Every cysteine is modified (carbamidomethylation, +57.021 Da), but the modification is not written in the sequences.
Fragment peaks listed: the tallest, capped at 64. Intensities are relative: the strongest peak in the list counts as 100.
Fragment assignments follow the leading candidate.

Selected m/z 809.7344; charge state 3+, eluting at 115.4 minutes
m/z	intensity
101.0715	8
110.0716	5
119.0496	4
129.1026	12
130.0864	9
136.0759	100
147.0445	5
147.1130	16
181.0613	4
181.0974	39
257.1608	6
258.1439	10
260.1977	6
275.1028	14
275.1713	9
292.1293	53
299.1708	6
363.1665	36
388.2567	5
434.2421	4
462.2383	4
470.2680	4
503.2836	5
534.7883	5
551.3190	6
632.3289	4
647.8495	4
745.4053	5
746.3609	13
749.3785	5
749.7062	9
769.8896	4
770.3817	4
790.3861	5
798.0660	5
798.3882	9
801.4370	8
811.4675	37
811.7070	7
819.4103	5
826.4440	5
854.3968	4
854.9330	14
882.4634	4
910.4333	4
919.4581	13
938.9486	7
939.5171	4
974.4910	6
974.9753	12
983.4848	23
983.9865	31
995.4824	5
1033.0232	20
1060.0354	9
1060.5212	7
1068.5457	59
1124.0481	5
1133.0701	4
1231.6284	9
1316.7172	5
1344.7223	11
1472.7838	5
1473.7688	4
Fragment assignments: 147.1130 is y1 +K; 260.1977 is y2 +L; 503.2836 is y4 +NE; 632.3289 is y5 +E; 745.4053 is y6 +L; 882.4634 is y7 +H; 647.8495 is y10++ +RQQ; 769.8896 is y12++ +ED; 819.4103 is y13++ +V; 854.9330 is y14++ +A; 919.4581 is y15++ +E; 983.4848 is y16++ +Q; 1033.0232 is y17++ +V; 1068.5457 is y18++ +A; 292.1293 is b2 +YQ; 363.1665 is b3 +A; 462.2383 is b4 +V; 790.3861 is b7 +QEA; 129.1026 is y1-H2O; 130.0864 is y1-NH3; 974.4910 is y16-H2O++; 974.9753 is y16-NH3++; 1060.0354 is y18-NH3++; 1124.0481 is y19-NH3++; 275.1028 is b2-NH3; 434.2421 is a4; 299.1708 is QAV internal; 101.0715 is imm(Q); 110.0716 is imm(H); 136.0759 is imm(Y); 983.9865 is y16++ M+1
Interpretation: YQAVQEAVEDRQQHLENELK, 0.99
Modifications: none | Elemental formula: C103H163N31O37 | Monoisotopic mass: 2426.1826 Da | Intensity explained: 66% | Cleavages seen: 14 of 19 | Source protein: Utrophin (UTRN, P46939) | Order taken from the database: Y1-Q2, E9-D10, R11-Q13, N17-E18

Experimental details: Material from Homo sapiens was analysed. Conditions of this sample: material: cells; extract: HLA class I bound peptides (immunoprecipitation); fraction: SCX fraction 2. Peptide fragmentation: HCD.